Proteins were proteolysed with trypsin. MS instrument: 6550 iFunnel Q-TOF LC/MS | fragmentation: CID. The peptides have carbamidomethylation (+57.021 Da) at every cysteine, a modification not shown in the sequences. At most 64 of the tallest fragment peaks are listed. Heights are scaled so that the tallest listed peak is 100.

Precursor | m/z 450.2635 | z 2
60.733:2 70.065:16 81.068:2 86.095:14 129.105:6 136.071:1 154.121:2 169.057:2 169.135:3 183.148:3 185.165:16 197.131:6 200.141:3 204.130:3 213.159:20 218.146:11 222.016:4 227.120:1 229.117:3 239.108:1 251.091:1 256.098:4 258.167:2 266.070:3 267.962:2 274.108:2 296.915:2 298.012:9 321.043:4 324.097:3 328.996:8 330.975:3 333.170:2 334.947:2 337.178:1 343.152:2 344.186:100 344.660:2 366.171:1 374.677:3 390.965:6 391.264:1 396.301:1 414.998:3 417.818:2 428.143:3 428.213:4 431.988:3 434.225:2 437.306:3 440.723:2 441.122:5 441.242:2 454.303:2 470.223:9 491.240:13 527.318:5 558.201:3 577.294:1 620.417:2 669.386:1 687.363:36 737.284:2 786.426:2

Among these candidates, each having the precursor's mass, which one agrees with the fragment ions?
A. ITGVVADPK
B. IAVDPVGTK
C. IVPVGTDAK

IVPVGTDAK (C). How many b and y ions match? 1 for A, 1 for B and 8 for C.

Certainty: 0.99
Labelled peaks: 70.07 = imm P, 86.10 = imm L/I, 185.17 = a2, 213.16 = b2, 218.15 = y2, 333.17 = y3, 344.19 = y7²⁺, 391.26 = b4-H2O, 434.23 = y4, 470.22 = int PVGTD, 491.24 = y5, 687.36 = y7, 786.43 = y8